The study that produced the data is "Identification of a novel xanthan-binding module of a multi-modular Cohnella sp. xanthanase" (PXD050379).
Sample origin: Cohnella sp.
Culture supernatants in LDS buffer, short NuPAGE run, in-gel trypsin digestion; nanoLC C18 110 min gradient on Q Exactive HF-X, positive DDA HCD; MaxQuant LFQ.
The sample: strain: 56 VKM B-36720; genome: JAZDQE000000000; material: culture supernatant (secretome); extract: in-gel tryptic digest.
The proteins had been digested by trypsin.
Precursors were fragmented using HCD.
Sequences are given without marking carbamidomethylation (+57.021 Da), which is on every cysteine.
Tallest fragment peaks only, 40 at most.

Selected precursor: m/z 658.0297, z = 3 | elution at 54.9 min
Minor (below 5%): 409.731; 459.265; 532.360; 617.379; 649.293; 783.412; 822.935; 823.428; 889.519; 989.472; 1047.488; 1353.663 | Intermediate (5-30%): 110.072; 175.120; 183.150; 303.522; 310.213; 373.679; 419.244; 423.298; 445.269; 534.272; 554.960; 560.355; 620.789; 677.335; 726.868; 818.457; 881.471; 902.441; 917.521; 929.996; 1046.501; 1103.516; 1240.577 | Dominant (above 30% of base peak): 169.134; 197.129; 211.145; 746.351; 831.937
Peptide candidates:
1) IPVPIVLHGGSGVPDDMIR [0.99]
Formula: C88H146N24O25S
Monoisotopic mass: 1971.0612 Da
Mass error: +3.1 ppm
Cleavages seen: 16 of 18
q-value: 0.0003
Neutral mass: 1971.067 Da
Fragment ions: 110.072 -> imm H, 169.134 -> PV-CO internal, 175.120 -> y1, 183.150 -> a2, 197.129 -> PV internal, 211.145 -> b2, 310.213 -> b3, 373.679 -> y6++, 419.244 -> y3, 423.298 -> PIVL internal, 534.272 -> y4, 554.960 -> y16+++, 560.355 -> PIVLH internal, 617.379 -> PIVLHG internal, 620.789 -> y12++, 649.293 -> y5, 677.335 -> y13++, 726.868 -> y14++, 746.351 -> y6, 783.412 -> y15++, 822.935 -> y16-H2O++, 823.428 -> y16-NH3++, 831.937 -> y16++, 881.471 -> y17++, 902.441 -> y8, 929.996 -> y18++, 989.472 -> y9, 1046.501 -> y10, 1103.516 -> y11, 1240.577 -> y12, 1353.663 -> y13